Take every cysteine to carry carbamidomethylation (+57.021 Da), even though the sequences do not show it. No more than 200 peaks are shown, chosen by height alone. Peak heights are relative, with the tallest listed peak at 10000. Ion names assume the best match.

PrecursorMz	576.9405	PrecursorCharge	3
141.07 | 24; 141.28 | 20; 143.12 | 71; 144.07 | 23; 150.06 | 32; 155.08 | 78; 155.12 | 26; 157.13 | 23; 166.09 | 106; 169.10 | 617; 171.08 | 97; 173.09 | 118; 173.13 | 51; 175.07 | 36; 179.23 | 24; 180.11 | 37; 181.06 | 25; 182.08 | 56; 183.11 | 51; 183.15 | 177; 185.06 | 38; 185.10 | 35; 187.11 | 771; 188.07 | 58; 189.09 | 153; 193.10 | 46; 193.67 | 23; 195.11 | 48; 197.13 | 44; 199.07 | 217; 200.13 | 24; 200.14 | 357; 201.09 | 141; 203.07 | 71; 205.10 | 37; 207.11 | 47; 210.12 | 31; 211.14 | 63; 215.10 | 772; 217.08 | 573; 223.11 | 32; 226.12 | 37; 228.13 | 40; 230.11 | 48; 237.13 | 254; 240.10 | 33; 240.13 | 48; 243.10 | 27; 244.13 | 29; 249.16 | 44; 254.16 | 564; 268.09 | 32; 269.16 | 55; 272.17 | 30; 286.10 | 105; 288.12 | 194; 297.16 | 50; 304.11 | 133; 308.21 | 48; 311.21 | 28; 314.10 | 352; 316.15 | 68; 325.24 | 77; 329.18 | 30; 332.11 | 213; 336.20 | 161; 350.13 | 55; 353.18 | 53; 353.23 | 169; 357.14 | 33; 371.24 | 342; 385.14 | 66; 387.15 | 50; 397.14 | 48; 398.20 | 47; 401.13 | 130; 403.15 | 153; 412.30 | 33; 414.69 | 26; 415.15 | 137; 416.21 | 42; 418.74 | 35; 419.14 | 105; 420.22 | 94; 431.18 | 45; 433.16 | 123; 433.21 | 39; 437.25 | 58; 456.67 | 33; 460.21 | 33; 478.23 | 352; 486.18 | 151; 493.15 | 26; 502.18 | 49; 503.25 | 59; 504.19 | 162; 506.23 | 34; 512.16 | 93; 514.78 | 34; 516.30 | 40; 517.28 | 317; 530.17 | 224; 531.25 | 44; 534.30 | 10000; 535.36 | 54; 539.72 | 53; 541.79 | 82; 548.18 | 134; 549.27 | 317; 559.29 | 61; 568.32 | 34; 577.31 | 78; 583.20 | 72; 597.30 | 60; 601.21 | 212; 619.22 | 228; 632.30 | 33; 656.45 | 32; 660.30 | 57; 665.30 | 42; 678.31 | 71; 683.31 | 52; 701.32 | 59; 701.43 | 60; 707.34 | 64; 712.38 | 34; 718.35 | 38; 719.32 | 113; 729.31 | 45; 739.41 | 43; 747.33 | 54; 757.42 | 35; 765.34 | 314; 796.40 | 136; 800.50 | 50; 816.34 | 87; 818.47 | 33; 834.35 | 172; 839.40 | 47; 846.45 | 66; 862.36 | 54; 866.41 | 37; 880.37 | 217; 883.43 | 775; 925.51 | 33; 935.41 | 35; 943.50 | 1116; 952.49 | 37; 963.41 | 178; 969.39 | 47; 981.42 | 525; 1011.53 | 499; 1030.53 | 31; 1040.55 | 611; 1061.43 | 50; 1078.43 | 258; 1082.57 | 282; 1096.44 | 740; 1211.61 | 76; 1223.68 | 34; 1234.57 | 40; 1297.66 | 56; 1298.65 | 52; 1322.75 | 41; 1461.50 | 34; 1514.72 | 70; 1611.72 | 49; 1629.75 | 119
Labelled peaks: 173.09 internal-EA-28, 175.07 internal-DS-28, 182.08 y1, 185.06 internal-DS-18, 187.11 a2, 189.09 internal-DT-28, 199.07 internal-DT-18, 200.14 internal-AK, 201.09 internal-EA, 203.07 internal-DS, 215.10 b2, 217.08 internal-DT, 254.16 internal-PR, 286.10 internal-TDS-18, 288.12 internal-SEA, 304.11 internal-TDS, 314.10 internal-DTD-18, 316.15 b3, 329.18 internal-EAK, 332.11 internal-DTD, 350.13 internal-SFD, 353.23 internal-PRV, 403.15 internal-DSEA, 414.69 b8-18^2, 416.21 internal-SEAK, 419.14 internal-DTDS, 420.22 y3-17, 431.18 b4, 433.16 internal-TDSE, 433.21 y7-18^2, 437.25 y3, 478.23 internal-KSFD, 516.30 y4-18, 517.28 y4-17, 534.30 y4, 541.79 y9^2, 597.30 y10-18^2, 632.30 y5-17, 707.34 y12^2, 796.40 y6, 866.41 y7-17, 883.43 y7, 1011.53 y8, 1082.57 y9, 1211.61 y10, 1514.72 y13, 1611.72 y14-18, 1629.75 y14
Best match: VDTDSEAKSFDPRVY - 0.99
Modifications: none; Formula: C75H113N19O28; Share of listed intensity explained: 61%; Bonds covered: 12 of 14; Organism: Caenorhabditis elegans; Precursor neutral mass: 1727.800 Da; Residues the ladder does not order: F10-D11, R13-V14

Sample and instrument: Derived from Caenorhabditis elegans. The sample: strain: syp-4::ha(ie29); gfp::cosa-1(meIs8); genotype: HA-tagged SYP-4, GFP-tagged COSA-1; material: meiotic nuclei from germline; time: young adult (48 hours after L1); medium: peptone-enriched nematode growth medium with E. coli OP50; treatment: bait: anti-HA antibody (SYP-4::HA); extract: anti-HA immunoprecipitation, in-gel digestion. Digestion: chymotrypsin.